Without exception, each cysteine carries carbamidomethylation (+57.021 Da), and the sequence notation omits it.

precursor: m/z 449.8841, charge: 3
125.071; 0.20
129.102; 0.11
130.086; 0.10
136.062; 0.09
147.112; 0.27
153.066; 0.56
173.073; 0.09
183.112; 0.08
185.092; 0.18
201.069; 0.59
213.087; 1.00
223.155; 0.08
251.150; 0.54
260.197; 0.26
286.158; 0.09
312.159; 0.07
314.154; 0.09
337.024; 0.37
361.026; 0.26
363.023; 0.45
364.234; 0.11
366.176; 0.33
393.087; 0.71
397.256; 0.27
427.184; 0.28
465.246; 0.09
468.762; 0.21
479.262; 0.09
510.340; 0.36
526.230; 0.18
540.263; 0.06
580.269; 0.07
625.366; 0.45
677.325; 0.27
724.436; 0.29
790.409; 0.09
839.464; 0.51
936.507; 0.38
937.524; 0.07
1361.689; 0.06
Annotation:
y1 +K: 147.112
y2 +I: 260.197
y3 +H: 397.256
y4 +L: 510.340
y5 +D: 625.366
y6 +V: 724.436
y7 +D: 839.464
y8 +P: 936.507
y8++: 468.762
y1-H2O: 129.102
y1-NH3: 130.086
b2-H3PO4: 183.112
b3-H3PO4: 314.154
b5-H3PO4: 526.230
internal LHI: 364.234
internal DLH: 366.176
internal PDVD: 427.184
internal VDLH: 465.246
internal DLHI: 479.262
internal PDVDL: 540.263
internal PDVDLH: 677.325
Possible sequences: {"IS(ph)MPDVDLHIK": "low, 50%", "IS(ph)MPDVDLHLK": "low, 50%"}
I/L variants: identical fragment masses.
Precursor neutral mass: 1346.630 Da

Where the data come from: Material from Mus musculus was analysed. The study tests whether the Src inhibitor peptide TAT-Cx43266-283 acts against lung cancer brain metastasis, using cancer stem cells from the murine LLC lung cancer line in vitro and as intracranial implants in immunocompetent mice. Phosphoproteomics of cells or brain tumour tissue was used to find signalling pathways changed by the peptide. Conditions of this sample: extract: phosphopeptides (titanium dioxide enrichment). For digestion, trypsin was used. Run on Q Exactive.